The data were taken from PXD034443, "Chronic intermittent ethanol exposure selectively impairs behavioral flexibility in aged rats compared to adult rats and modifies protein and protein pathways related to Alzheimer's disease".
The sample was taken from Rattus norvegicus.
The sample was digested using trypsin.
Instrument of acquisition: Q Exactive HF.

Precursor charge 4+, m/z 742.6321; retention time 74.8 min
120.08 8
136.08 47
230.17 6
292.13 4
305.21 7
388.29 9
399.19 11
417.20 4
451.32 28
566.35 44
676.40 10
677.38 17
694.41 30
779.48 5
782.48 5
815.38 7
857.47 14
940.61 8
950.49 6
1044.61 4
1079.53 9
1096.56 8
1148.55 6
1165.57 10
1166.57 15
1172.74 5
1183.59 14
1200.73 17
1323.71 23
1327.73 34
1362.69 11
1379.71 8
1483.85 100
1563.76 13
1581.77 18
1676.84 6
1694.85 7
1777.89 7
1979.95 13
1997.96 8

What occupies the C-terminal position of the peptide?
The residue is lysine (K).

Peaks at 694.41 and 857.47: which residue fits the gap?
A residue mass of 163.06, that of tyrosine (Y), matches the observed gap of 163.06.

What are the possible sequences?
QGFSDK(+304.21)ESPVSDLTSDLYQDK(+304.21)
Assignment confidence: 99%

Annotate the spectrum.
136.08	imm(Y)
566.35	y2
694.41	y3
451.32	y1
1581.77	b12
677.38	y3-NH3
1166.57	b8-NH3
857.47	y4
1183.59	b8
1563.76	b12-H2O
1979.95	b16-H2O
399.19	internal PVSD
1362.69	b10-NH3
1165.57	b8-H2O
676.40	y3-H2O
1079.53	b7-NH3
1096.56	b7
1379.71	b10
1997.96	b16
120.08	imm(F)
305.21	cleaved tag
1694.85	b13
1777.89	b14-H2O
1676.84	b13-H2O
950.49	b6-NH3
292.13	internal YQ
417.20	internal SDLT